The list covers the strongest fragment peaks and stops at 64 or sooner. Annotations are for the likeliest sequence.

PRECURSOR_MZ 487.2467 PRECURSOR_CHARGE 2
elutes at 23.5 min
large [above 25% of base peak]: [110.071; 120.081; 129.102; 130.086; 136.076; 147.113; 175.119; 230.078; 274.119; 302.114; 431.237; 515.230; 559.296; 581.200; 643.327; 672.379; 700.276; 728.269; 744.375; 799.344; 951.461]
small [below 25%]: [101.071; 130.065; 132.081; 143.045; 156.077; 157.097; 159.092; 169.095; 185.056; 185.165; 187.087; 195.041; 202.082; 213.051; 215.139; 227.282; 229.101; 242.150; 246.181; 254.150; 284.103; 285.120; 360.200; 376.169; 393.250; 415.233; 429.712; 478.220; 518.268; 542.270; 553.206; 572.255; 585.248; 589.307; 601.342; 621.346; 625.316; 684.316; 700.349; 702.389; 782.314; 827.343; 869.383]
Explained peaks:
y6 672.379
a2 274.119
y5 559.296
y1 175.119
b2 302.114
y4 431.237
W immonium 159.092
y3 360.200
y5-NH3 542.270
b2-H2O 284.103
Q immonium 101.071
Peptide call: DWLQAGQR (99%)
PTMs: none; Elemental formula: C42H64N14O13; Error: +1.1 ppm; Explained intensity: 21%; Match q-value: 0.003; Measured neutral mass: 972.479 Da; Order taken from the database: D1-W2, G6-Q7

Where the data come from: The peptides result from digestion with trypsin. Fragmentation was carried out by HCD.